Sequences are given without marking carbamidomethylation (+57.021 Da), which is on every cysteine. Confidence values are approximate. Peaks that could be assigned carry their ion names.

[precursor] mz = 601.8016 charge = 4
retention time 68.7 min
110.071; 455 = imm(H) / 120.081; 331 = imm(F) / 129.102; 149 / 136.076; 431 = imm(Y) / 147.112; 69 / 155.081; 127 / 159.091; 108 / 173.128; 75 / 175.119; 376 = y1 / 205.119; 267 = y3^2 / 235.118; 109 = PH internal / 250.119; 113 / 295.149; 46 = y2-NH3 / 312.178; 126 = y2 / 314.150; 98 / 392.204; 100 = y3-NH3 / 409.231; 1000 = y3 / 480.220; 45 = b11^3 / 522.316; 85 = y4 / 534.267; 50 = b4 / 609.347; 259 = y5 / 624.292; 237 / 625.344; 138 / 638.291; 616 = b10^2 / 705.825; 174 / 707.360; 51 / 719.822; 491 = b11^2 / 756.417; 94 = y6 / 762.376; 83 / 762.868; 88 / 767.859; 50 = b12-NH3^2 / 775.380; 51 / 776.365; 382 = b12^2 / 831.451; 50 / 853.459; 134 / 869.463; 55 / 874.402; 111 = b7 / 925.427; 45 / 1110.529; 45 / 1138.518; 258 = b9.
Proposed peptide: FTREPQDTYHYLPFSLPHR (prob. 99%)
Chemical formula: C112H158N30O30
Monoisotopic mass: 2403.1760 Da
Explained intensity: 75%
Cleavages seen: 12 of 18
Protein match: Clusterin (CLU, P10909)
Precursor neutral mass: 2403.177 Da
Termini: one end was not made by the enzyme

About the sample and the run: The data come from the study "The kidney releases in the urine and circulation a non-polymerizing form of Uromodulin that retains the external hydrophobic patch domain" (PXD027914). Biological source: Homo sapiens. Recorded for this sample: material: urine; method: Orbitrap Exploris 480, FAIMS 3 compensation voltages, 180 min gradient. The digesting enzyme was trypsin. The fragments were produced by HCD.